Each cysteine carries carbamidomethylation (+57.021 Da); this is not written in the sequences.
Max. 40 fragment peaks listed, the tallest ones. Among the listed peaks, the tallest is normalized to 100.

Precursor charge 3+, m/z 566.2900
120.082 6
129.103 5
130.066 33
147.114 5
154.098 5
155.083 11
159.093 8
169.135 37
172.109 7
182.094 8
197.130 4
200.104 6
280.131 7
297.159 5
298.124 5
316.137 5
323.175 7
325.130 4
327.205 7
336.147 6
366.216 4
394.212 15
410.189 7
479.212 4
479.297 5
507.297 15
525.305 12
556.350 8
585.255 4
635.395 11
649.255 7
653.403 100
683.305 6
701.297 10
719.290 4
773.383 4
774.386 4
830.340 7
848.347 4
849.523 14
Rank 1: QAPMSWM(ox)PVPPQAIK
Confidence: high
Close rivals: nothing close
Chemical formula: C77H121N19O20S2
Monoisotopic mass: 1695.8477 Da
Precursor error: +0.3 ppm
Explained intensity: 70%
From protein: Putative methyltransferase NSUN5C (NSUN5P2, Q63ZY6)
Protein's organism: Homo sapiens
Precursor neutral mass: 1695.848 Da
Identified fragments:
120.082 6 n/a
129.103 5 y_1-H2O
130.066 33 n/a
147.114 5 y_1
154.098 5 n/a
155.083 11 n/a
159.093 8 immonium W
169.135 37 internal PV-CO
172.109 7 a_2
182.094 8 b_2-H2O
197.130 4 internal PV
200.104 6 b_2
280.131 7 b_3-NH3
297.159 5 b_3
298.124 5 internal PMS-H2O
316.137 5 internal PMS
323.175 7 internal PPQ
325.130 4 n/a
327.205 7 y_6++
336.147 6 n/a
366.216 4 n/a
394.212 15 internal PPQA
410.189 7 b_4-H2O
479.212 4 n/a
479.297 5 n/a
507.297 15 internal PPQAI
525.305 12 n/a
556.350 8 y_5
585.255 4 n/a
635.395 11 n/a
649.255 7 internal PMSWM(ox)
653.403 100 y_6
683.305 6 b_6-H2O
701.297 10 n/a
719.290 4 n/a
773.383 4 n/a
774.386 4 n/a
830.340 7 b_7-H2O
848.347 4 b_7
849.523 14 y_8

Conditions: The specimen is from Homo sapiens. The peptides come from proteins digested with trypsin. Ion dissociation was performed by HCD.